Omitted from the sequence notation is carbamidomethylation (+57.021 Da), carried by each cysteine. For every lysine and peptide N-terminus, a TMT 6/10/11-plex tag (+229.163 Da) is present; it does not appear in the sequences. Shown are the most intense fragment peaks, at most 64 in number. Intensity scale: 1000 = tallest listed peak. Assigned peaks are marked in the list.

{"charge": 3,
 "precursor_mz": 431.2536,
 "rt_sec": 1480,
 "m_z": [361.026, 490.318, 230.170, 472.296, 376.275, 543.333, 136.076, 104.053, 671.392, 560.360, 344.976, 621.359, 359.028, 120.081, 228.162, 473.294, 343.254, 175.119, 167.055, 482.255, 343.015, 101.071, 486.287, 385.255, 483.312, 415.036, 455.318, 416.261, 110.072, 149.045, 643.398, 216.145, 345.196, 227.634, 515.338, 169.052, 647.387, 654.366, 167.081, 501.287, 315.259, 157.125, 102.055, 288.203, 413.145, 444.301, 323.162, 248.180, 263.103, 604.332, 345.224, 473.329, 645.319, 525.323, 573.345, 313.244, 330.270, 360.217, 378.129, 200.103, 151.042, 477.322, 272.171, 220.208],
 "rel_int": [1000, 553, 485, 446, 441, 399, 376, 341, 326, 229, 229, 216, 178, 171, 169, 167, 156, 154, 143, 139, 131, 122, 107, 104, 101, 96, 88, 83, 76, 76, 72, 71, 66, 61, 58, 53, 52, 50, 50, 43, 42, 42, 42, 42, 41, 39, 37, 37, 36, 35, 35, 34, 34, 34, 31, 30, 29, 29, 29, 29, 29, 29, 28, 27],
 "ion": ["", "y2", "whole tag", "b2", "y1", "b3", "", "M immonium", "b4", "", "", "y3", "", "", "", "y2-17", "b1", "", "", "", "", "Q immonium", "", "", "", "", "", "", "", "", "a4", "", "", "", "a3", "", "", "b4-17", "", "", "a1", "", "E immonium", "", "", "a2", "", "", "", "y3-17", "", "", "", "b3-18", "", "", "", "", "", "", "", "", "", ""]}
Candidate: LEAQMNK
Posterior probability: 0.99
Mods: only the fixed ones
Formula: C50[13C]8H100N12[15N]2O16S
Theoretical neutral mass: 1290.7372 Da
Mass error: +1.4 ppm
Cleavages seen: 6 of 6
Protein: Ancillary SecYEG translocon subunit (DQK91_13370, A0A6P1ZG37)
Residues: 230-236
Protein's organism: Oceanidesulfovibrio marinus
Stretches of unproven order: none

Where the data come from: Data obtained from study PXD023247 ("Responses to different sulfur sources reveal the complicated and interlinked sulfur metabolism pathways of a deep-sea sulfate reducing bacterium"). Taxonomy: Oceanidesulfovibrio marinus. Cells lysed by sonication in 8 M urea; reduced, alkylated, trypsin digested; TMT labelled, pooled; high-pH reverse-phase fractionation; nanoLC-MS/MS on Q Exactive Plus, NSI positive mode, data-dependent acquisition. Sample details: run type: fraction series; strain: CS1; material: cells. Proteolysis: trypsin. Measured on Q Exactive Plus (HCD).